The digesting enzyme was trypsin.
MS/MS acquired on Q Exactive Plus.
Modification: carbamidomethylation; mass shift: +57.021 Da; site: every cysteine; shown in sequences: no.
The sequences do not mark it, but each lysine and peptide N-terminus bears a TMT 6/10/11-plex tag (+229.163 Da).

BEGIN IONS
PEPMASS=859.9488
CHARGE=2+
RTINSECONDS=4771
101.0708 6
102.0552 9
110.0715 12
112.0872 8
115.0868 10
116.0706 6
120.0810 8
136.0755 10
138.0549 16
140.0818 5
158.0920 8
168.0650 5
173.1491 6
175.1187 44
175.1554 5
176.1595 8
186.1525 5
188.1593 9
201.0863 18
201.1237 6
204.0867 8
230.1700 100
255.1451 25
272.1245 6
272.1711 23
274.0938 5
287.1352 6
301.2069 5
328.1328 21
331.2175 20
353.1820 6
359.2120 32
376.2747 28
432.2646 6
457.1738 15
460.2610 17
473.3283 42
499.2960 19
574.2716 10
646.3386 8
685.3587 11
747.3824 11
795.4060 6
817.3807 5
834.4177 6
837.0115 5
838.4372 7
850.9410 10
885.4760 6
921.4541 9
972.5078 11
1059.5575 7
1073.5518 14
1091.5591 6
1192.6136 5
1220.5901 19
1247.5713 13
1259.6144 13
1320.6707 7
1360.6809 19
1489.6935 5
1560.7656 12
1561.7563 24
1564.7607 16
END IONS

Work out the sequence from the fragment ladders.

For the precursor at m/z 859.9488 in charge state 2+, the neutral mass is 1717.883 Da.

For the y series, read from the C-terminus and start from water plus a proton (19.018):
y1 175.1187: +156.1009 = R
y2 272.1711: +97.0524 = P
y4 499.2960: +227.1249 = possibly A + R, or L/I + N, or Q + V
y? 685.3587: +186.0627 = possibly W, or A + D, or E + G
y? 885.4760: +200.1173 = possibly L/I + S, or T + V
y? 972.5078: +87.0318 = S
y? 1073.5518: +101.0440 = T
y? 1360.6809: +287.1291 = possibly M + R, or T + W
What remains between the final y ion and the whole peptide (MH+)? 358.21 = E with the terminal +229.16

b ladder from the N-terminus, baseline proton = 1.007:
b1 359.2120: +358.2047 = E with the terminal +229.16
b2 460.2610: +101.0490 = T
b3 646.3386: +186.0776 = W
b4 747.3824: +101.0438 = T
b5 834.4177: +87.0353 = S
b6 921.4541: +87.0364 = S
b8 1091.5591: +170.1050 = possibly A + V, or G + L/I
b9 1220.5901: +129.0310 = E

The complement of y 685.3587 lies 113.08 from b 921.4541: L/I
The complement of y 685.3587 lies 57.02 from b 1091.5591: G

These singly charged ions give only part of the sequence: ETWTSSLGE<gap 227.1249>PR. Read L as L or I.

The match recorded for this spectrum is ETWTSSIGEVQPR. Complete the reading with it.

- VQ: calculated 227.127, observed 227.1249
The peptide's calculated mass is 1717.884 Da.

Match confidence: secure
Fragment matches: Imm-Q (101.07), Imm-E (102.06), Imm-R-NH3 (112.09), y1-NH3 (158.09), y1 (175.12), tag ion (230.17), y2-NH3 (255.15), y2 (272.17), a1 (331.22), b1 (359.21), a2 (432.26), b2 (460.26), y4 (499.30), b3 (646.34), y6 (685.36), b4 (747.38), b5 (834.42), p-H2O(2+) (850.94), y8 (885.48), b6 (921.45), y9 (972.51), y10 (1073.55), b8 (1091.56), b9 (1220.59), y12 (1360.68)